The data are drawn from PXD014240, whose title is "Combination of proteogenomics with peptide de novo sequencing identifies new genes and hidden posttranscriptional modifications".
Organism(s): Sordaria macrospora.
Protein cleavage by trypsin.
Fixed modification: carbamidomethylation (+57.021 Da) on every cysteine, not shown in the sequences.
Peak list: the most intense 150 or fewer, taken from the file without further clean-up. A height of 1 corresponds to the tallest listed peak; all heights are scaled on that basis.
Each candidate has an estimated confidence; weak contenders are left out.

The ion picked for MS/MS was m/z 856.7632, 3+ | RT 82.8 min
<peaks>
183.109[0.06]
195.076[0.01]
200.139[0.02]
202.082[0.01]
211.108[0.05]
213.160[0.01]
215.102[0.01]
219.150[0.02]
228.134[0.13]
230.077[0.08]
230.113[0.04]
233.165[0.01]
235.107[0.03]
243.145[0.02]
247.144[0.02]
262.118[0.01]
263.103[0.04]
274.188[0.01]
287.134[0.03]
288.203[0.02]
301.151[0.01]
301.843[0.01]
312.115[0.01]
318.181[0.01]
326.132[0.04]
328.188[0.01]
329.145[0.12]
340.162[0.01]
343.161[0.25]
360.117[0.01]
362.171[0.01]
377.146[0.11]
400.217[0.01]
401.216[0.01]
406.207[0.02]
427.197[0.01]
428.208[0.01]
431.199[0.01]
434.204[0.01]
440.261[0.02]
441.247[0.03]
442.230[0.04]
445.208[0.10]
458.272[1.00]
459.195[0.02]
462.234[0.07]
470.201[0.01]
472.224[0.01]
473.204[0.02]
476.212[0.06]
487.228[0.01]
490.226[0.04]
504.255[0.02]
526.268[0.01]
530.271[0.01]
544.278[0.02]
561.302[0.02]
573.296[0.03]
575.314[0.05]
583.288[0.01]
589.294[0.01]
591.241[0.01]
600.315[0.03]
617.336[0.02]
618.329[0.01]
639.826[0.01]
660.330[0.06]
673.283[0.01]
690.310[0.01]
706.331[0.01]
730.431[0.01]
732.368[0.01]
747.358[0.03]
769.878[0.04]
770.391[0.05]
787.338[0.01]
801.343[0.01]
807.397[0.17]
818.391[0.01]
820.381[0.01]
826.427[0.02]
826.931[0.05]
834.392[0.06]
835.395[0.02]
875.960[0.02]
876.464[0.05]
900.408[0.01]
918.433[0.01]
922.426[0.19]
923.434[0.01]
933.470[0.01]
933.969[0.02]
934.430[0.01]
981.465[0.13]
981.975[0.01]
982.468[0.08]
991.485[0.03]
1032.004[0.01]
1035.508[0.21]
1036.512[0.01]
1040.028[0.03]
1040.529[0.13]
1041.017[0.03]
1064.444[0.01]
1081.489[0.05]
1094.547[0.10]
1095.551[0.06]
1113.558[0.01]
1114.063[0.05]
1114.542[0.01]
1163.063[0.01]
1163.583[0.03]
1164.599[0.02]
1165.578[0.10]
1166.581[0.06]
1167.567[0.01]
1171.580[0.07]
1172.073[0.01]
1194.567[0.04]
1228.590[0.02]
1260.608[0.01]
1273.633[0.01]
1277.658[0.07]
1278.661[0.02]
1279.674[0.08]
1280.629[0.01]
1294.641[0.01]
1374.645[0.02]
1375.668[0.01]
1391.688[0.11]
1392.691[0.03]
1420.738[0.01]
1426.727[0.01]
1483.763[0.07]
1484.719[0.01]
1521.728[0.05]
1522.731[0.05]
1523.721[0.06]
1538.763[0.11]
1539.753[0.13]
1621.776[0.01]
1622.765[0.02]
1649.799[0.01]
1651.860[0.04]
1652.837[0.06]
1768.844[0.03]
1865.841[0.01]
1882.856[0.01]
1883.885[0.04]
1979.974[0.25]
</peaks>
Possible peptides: {"LNDFVNDVIFNNKLDFSDPSVR": "99%"}
Modified residues: none; Calculated monoisotopic mass: 2567.2656 Da; Cleavages seen: 17 of 21; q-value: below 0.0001; Protein: Carnitine O-acetyltransferase, mitochondrial (SMACR_01845, A0A8S9A5W8); Protein positions: 371-392; Protein's organism: Sordaria macrospora; Neutral mass: 2567.268 Da; Residues the ladder does not order: L1-N2, N12-K13, P19-S20, V21-R22
Fragment annotation: 458.27 [y4], 343.16 [b3], 1979.97 [y17], 1035.51 [y9], 922.43 [y8], 807.40 [y7], 228.13 [b2], 329.15 [internal VND], 1391.69 [y12], 1538.76 [y13], 377.15 [internal NDF], 230.08 [internal ND], 1277.66 [y11], 462.23 [a4], 476.21 [internal NDFV], 660.33 [y6], 1522.73 [y13-17 M+1], 211.11 [b2-17], 1521.73 [y13-17], 1651.86 [y14], 490.23 [b4], 442.23 [internal NDVI], 769.88 [y13(2+)], 326.13 [b3-17], 263.10 [internal DF], 1040.03 [y18(2+)], 235.11 [internal FS], 573.30 [y5], 1392.69 [y12 M+1], 441.25 [y4-17], 826.43 [y14(2+)], 440.26 [y4-18], 200.14 [a2], 1374.65 [y12-17], 473.20 [b4-17], 875.96 [y15(2+)], 247.14 [internal FV], 561.30 [a5], 504.26 [internal FNNK], 219.15 [internal FV-28], 243.15 [internal NK], 900.41 [b8-17], 589.29 [b5], 362.17 [internal DFV], 923.43 [y8 M+1], 1036.51 [y9 M+1], 202.08 [internal ND-28], 801.34 [b7-17], 933.47 [y16(2+)], 213.16 [internal VI], 1113.56 [y19(2+)], 215.10 [internal DV], 1273.63 [b11-18], 1260.61 [y11-17], 274.19 [y2], 262.12 [internal FN], 328.19 [internal DVI], 472.22 [b4-18]
Likely also present: TQGFLALFSGDTGEIR/2 at m/z 856.44, with 230.11 [b2], 287.13 [b3], 288.20 [y2], 434.20 [b4], 575.31 [y5], 747.36 [y7], 834.39 [y8], 981.47 [y9], 1094.55 [y10], 1165.58 [y11], 1278.66 [y12]